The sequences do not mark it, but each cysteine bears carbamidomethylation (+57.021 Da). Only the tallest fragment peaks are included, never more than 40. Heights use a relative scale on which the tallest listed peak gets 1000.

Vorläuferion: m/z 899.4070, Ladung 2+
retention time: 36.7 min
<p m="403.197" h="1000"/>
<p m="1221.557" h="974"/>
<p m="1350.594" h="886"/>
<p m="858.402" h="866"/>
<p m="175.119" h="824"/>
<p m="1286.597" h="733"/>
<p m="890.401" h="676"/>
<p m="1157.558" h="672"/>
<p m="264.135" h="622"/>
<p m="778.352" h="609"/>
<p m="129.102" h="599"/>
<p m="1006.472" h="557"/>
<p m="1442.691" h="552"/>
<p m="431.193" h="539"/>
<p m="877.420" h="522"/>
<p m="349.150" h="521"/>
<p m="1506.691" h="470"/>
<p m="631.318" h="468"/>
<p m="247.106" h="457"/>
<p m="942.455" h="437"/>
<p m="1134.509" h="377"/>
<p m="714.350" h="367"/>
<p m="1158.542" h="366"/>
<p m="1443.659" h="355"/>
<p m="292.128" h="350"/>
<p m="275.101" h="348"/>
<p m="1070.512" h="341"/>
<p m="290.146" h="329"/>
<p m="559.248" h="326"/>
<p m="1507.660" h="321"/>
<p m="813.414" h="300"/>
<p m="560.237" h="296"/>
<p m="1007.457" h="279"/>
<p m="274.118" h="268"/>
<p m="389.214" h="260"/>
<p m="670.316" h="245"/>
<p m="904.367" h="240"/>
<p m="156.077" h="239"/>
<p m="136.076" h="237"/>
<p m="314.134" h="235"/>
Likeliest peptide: QYGVESQEVM(ox)NQVDR
How sure: 99%
Modified residues: oxidation on M10 | Molecular formula: C73H116N22O29S | Backbone bonds with an ion: 12 of 14 | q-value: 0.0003 | Neutral mass: 1796.799 Da
Peak identities:
136.076: Y immonium
175.119: y1
264.135: a2
274.118: b2-H2O
275.101: b2-NH3
290.146: y2
292.128: b2
349.150: b3
389.214: y3
431.193: b4-NH3
559.248: b5-H2O
560.237: b5-NH3
631.318: y5
714.350: y6-CH4SO
778.352: y6
877.420: y7
890.401: precursor-H2O++
904.367: b8-NH3
1006.472: y8
1134.509: y9
1157.558: y10-CH4SO
1221.557: y10
1286.597: y11-CH4SO
1350.594: y11
1442.691: y13-CH4SO
1506.691: y13

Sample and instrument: Species: Bacillus amyloliquefaciens. Sample conditions: strain: Ba168 (CGMCC 6462); material: culture supernatant proteins; medium: inorganic nitrogen medium (glucose, ammonium sulfate); time: 72 h; extract: ammonium sulfate precipitate, tryptic digest. The peptides come from proteins digested with trypsin. MS/MS acquired on Q Exactive.